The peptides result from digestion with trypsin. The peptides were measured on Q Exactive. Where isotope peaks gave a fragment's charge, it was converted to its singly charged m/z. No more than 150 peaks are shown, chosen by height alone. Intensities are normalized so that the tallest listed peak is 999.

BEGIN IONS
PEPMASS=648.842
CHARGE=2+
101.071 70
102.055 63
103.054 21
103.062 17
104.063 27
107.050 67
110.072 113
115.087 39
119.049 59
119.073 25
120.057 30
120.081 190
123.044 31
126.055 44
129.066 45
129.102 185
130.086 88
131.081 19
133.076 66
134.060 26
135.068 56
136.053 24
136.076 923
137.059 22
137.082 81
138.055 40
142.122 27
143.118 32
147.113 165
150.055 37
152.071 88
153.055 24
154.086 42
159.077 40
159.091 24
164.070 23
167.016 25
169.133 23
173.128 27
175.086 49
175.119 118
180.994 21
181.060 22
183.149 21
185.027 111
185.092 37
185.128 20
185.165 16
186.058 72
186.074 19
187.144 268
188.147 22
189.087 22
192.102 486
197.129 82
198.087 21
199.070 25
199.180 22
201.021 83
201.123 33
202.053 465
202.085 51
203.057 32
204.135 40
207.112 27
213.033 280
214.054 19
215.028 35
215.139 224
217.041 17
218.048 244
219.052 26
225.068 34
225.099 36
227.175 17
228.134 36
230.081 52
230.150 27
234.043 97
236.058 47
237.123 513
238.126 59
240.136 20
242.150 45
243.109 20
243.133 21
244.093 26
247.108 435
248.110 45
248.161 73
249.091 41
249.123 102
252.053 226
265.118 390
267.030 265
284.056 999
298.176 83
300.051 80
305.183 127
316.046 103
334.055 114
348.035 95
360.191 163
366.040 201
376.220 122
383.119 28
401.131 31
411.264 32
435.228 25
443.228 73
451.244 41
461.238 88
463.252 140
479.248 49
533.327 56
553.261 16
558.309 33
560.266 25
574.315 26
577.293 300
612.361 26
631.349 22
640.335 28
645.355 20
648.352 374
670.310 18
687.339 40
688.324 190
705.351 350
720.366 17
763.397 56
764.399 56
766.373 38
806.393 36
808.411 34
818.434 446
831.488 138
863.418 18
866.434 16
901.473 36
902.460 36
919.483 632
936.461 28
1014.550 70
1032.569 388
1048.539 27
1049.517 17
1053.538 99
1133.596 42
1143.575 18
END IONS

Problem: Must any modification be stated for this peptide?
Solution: None to report.

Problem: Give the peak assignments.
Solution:
y1 +K 147.113
y2 +T 248.161
y3 +G 305.183
y4 +A 376.220
y5 +S 463.252
y6 +N 577.293
y7 +Q 705.351
y8 +L 818.434
y9 +T 919.483
y10 +L 1032.569
b2 +YT 265.118
b4 +LT 479.248
b10 1049.517
y1-H2O 129.102
y1-NH3 130.086
y2-H2O 230.150
y6-NH3 560.266
y7-H2O 687.339
y7-NH3 688.324
y9-H2O 901.473
y9-NH3 902.460
y9-H2O²⁺ 451.244
y10-H2O 1014.550
y11-H2O²⁺ 558.309
b2-H2O 247.108
b3-H2O 360.191
b4-H2O 461.238
a2 237.123
p-NH3²⁺ 640.335
internal AG 129.066
internal SA-CO 131.081
internal SA 159.077
internal TL-CO 187.144
internal TL-H2O 197.129
internal TL 215.139
internal LQ 242.150
internal QN 243.109
Q immonium 101.071
Y immonium 136.076
internal TL-CO iso1 188.147
a2 iso1 238.126
b2-H2O iso1 248.110

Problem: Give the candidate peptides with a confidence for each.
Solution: YTLTLQNSAGTK
Confidence: secure

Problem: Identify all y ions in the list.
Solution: y1, y2, y3, y4, y5, y6, y7, y8, y9 and y10.